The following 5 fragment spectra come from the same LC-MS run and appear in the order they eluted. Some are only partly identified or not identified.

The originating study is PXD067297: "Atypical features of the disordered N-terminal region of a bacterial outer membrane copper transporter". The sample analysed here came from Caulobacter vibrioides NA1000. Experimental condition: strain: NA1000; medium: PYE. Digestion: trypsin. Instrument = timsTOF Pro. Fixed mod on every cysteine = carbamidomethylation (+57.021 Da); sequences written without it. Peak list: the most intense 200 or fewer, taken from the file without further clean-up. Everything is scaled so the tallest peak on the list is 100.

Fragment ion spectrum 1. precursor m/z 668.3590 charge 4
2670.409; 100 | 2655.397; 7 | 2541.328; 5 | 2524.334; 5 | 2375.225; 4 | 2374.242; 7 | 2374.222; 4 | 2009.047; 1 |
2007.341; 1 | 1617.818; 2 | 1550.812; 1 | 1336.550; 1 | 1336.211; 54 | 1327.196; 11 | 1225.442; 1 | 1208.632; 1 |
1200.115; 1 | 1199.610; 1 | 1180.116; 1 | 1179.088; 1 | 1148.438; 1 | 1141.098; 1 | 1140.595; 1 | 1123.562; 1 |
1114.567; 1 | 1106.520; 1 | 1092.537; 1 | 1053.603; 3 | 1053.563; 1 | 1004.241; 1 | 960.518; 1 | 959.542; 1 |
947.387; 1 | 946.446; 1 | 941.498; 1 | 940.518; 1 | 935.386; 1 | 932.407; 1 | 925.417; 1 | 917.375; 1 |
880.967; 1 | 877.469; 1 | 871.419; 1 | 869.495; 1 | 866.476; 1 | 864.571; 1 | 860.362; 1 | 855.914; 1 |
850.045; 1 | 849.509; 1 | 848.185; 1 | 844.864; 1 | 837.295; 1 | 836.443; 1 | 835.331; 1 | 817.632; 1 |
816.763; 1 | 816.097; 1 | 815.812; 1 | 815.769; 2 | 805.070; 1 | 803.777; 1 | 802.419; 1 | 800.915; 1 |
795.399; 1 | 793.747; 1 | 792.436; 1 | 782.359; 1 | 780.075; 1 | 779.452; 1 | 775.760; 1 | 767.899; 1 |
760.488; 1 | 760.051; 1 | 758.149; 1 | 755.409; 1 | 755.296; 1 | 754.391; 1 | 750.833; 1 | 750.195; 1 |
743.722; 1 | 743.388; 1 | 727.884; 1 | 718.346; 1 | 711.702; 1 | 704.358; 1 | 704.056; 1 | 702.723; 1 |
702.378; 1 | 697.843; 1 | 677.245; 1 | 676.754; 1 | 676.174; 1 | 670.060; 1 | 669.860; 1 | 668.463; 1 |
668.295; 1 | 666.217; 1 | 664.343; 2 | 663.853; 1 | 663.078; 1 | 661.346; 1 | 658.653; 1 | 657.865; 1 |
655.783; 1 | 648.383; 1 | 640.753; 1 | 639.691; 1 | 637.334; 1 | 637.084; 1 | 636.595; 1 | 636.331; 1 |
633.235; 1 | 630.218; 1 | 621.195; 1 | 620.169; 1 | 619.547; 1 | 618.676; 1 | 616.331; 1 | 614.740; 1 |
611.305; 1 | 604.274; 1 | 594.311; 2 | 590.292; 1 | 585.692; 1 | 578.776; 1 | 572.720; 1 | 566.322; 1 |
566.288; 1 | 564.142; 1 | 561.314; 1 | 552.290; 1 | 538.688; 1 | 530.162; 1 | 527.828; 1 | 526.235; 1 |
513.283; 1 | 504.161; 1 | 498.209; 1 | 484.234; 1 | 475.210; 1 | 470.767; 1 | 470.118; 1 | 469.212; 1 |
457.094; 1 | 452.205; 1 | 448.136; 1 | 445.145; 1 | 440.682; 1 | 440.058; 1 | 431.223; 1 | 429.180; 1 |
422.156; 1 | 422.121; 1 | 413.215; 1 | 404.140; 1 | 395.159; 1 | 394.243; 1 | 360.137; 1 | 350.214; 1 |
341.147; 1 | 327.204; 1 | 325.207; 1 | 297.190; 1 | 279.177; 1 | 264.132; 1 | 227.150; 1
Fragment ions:
279.177  b3-H2O+
297.190  b3+
394.243  b4+
470.767  y9++
552.290  b11-NH3++
566.288  b6+
594.311  y23++++
616.331  y6+
636.331  y25++++
639.691  y18+++
657.865  b13++
663.853  precursor-H2O++++
702.378  y20+++
755.409  y7-NH3+
780.075  b23+++
800.915  b16-NH3++
803.777  b24+++
815.769  y24+++
816.097  y24+++ 13C
940.518  y9+
941.498  b19-NH3++
1053.603  y10+
1179.088  y23-NH3++
1550.812  y15+
1617.818  b16+
2374.242  y23+
2524.334  b25+
2670.409  precursor+
Top candidate: KPAPGDTSPIRPPSSELPARPVSADK [60%]

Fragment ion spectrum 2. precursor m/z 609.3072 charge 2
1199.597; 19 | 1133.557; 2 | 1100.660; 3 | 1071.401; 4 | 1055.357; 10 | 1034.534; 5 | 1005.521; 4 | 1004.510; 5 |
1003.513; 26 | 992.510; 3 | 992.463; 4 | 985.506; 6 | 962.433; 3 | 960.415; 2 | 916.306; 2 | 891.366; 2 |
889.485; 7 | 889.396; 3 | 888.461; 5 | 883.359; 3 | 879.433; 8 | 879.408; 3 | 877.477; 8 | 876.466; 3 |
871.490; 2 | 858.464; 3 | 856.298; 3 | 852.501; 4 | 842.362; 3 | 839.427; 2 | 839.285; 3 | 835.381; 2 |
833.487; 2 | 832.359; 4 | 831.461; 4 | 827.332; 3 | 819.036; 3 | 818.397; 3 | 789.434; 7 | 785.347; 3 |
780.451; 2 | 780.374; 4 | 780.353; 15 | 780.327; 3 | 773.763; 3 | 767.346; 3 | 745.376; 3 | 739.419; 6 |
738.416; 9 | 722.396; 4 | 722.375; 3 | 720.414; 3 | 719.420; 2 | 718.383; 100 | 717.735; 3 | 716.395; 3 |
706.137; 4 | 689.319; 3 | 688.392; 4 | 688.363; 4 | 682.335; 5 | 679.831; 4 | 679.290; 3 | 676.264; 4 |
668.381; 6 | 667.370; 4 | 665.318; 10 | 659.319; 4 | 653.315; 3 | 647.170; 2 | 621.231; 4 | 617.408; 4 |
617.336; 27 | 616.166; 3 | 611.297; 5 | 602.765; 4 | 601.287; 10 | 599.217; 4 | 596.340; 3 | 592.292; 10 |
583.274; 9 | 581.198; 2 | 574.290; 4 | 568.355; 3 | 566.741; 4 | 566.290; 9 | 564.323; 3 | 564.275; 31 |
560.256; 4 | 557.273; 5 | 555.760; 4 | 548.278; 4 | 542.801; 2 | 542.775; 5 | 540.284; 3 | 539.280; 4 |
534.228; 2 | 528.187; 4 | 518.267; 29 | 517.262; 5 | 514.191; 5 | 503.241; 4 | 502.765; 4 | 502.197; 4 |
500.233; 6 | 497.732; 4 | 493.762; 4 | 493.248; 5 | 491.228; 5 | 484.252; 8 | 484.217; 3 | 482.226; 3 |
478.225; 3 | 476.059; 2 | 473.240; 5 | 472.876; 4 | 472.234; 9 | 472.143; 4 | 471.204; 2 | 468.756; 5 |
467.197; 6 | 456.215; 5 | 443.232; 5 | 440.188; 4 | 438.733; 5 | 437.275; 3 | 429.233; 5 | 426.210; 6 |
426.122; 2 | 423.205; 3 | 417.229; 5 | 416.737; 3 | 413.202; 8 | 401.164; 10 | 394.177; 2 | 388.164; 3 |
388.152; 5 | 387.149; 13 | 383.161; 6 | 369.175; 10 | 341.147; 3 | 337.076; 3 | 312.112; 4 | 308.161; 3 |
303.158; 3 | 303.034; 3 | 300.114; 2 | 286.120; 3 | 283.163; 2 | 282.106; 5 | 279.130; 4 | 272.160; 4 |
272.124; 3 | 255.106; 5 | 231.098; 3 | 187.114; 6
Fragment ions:
272.124  int VDG
272.160  int GLT
387.149  b4+
388.152  b4+ 13C
482.226  b5-H2O+
493.248  y10-H2O++
500.233  b5+
518.267  y5+
583.274  b6-H2O+
601.287  b6+
617.336  y6+
682.335  b7-H2O+
718.383  y7+
831.461  y8+
985.506  y10-H2O+
1003.513  y10+
1004.510  y10+ 13C
1005.521  y10+ 13C2
Top candidate: DVDGLTVTNAGR [99%]

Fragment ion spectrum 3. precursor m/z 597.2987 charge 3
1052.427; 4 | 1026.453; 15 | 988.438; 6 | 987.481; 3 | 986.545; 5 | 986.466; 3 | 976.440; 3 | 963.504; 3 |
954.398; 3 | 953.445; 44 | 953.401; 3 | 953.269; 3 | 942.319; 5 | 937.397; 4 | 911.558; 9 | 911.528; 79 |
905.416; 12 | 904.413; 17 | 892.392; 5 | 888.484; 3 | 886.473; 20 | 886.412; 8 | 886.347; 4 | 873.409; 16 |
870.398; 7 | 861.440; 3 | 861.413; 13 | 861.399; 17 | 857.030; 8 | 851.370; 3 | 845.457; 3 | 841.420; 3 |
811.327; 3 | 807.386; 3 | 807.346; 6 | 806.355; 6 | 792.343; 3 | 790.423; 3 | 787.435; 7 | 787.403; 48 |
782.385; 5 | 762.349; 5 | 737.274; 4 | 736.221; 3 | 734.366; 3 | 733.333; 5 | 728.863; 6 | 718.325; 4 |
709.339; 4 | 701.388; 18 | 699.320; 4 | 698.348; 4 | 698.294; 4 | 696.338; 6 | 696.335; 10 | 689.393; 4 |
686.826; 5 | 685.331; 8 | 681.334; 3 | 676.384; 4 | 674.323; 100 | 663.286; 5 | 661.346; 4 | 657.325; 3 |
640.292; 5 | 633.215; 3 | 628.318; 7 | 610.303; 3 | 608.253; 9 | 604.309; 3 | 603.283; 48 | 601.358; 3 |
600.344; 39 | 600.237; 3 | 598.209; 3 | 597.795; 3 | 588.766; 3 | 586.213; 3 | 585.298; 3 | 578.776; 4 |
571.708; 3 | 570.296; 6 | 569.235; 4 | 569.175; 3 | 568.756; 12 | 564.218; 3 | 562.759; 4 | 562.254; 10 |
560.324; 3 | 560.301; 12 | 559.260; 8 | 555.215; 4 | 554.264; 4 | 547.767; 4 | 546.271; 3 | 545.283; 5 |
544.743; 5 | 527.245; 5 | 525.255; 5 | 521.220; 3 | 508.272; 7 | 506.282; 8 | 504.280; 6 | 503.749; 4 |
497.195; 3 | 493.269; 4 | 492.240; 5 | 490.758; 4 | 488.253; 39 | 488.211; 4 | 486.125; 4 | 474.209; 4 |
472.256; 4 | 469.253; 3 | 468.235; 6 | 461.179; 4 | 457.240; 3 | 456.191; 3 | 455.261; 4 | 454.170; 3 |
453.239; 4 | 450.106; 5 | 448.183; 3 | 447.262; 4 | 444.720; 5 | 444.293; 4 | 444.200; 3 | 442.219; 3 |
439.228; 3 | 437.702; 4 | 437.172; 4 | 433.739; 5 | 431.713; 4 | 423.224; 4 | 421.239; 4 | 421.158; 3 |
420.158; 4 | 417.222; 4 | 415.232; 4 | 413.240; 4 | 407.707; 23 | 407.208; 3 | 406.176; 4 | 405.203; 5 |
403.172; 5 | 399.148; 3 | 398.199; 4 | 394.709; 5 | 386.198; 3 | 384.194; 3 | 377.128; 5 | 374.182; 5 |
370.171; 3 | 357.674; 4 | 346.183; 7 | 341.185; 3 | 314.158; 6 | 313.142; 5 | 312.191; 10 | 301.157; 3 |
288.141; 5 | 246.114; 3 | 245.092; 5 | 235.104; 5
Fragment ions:
346.183  y3+
386.198  b4+
417.222  y4+
439.228  b5-H2O+
448.183  int STCV
457.240  b5+
472.256  int CVVI
488.253  y5+
493.269  y10++
527.245  b6-NH3+
603.283  y6+
674.323  y7+
787.403  y8+
886.412  b9-H2O+
886.473  y9+
904.413  b9+
905.416  b9+ 13C
986.466  b10-NH3+
Top candidate: QIGSASTCVVIADAANGR [90%]

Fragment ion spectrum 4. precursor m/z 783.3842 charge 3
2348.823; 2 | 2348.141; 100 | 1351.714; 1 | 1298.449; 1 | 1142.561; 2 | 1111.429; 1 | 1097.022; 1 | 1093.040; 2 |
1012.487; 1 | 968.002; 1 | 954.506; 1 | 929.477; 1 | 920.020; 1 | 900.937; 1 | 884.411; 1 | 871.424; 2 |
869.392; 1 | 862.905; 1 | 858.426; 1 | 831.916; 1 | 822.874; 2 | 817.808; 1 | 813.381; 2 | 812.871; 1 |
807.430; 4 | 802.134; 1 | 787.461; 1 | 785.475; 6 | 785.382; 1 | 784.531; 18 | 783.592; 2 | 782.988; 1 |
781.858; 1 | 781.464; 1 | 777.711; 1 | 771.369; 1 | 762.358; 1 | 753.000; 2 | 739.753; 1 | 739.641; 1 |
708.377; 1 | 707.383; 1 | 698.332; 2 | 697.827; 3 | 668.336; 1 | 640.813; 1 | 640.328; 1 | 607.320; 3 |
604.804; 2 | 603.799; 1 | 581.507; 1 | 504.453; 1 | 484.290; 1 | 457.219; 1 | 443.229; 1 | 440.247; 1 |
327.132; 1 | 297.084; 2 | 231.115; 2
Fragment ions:
327.132  b2+
603.799  y10++
607.320  y5+
697.827  b11++
698.332  b11++ 13C
762.358  b12-H2O++
771.369  b12++
777.711  precursor-NH3+++
807.430  y7+
812.871  b13-H2O++
813.381  b13-NH3++
862.905  b14-NH3++
871.424  b14++
954.506  y8+
968.002  y16++
1093.040  y18++
1142.561  b9+
2348.141  precursor+
Top candidate: YYSTRPFVQHDFTVTYAPR [90%]

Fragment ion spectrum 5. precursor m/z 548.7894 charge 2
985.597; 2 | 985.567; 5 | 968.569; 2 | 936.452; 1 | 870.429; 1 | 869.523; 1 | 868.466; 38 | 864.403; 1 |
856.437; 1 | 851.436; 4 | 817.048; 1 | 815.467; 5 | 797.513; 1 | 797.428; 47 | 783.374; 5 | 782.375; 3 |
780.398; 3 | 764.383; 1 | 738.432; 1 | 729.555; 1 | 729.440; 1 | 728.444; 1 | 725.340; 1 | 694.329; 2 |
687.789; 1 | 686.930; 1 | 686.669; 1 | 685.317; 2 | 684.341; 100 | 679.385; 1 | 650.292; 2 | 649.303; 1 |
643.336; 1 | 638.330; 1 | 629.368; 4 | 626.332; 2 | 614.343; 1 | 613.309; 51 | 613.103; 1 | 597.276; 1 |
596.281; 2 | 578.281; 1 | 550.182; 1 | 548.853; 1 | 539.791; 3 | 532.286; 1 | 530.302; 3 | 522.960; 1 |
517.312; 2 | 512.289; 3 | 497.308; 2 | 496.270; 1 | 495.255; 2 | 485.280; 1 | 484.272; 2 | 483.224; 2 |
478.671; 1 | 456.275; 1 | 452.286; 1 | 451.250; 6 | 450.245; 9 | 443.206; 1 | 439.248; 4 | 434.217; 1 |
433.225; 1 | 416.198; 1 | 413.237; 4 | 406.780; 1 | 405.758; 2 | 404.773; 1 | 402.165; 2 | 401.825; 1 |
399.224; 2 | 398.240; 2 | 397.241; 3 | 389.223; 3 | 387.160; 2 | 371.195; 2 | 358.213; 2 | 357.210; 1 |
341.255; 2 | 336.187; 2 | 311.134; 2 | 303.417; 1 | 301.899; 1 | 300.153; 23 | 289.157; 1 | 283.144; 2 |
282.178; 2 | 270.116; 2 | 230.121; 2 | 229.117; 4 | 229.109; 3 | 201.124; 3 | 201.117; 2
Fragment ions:
201.124  a2+
229.117  b2+
300.153  b3+
399.224  y6++
413.237  b4+
433.225  y3-NH3+
450.245  y3+
484.272  b5+
485.280  b5+ 13C
495.255  int LAYF
539.791  precursor-H2O++
596.281  y4-NH3+
613.309  y4+
684.341  y5+
780.398  y6-NH3+
797.428  y6+
851.436  y7-NH3+
868.466  y7+
Top candidate: DLALAYFQR [99%]